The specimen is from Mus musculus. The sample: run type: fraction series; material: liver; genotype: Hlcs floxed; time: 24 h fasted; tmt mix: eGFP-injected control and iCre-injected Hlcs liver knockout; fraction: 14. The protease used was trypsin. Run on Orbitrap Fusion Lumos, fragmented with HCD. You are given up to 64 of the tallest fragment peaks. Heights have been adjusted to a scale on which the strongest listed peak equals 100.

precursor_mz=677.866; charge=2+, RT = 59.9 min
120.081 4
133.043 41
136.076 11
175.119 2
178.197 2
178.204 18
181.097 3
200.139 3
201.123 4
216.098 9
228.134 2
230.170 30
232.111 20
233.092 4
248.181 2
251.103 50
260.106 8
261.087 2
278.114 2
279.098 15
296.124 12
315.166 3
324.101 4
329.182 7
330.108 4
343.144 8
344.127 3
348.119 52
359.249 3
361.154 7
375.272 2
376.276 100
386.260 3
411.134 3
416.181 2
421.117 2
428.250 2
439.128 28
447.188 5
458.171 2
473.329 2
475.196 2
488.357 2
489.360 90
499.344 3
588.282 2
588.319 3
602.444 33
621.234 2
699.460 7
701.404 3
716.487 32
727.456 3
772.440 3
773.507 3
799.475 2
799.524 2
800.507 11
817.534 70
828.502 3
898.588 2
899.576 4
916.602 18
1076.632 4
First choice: DYC(cam)VTNLIK(tmt)
Match confidence: 99%
PTMs: carbamidomethylation on C3 and a TMT 6/10/11-plex tag on K9; Neutral mass: 1353.717 Da
What each peak is: immonium C(cam) (133.043) | immonium Y (136.076) | internal NL-CO (200.139) | internal VT (201.123) | internal TN (216.098) | internal NL (228.134) | intact tag (230.170) | internal C(cam)V-CO (232.111) | a2 (251.103) | internal C(cam)V (260.106) | b2-H2O (261.087) | b2 (279.098) | internal VTN (315.166) | internal YC(cam) (324.101) | internal TNL (329.182) | internal C(cam)VT-H2O (343.144) | y1-NH3 (359.249) | internal C(cam)VT (361.154) | y1 (376.276) | a3 (411.134) | b3-H2O (421.117) | internal VTNL (428.250) | b3 (439.128) | internal C(cam)VTN (475.196) | y2 (489.360) | y3 (602.444) | b5-H2O (621.234) | y4-NH3 (699.460) | y4 (716.487) | y5-H2O (799.524) | y5-NH3 (800.507) | y5 (817.534) | y6-H2O (898.588) | y6-NH3 (899.576) | y6 (916.602) | y7 (1076.632)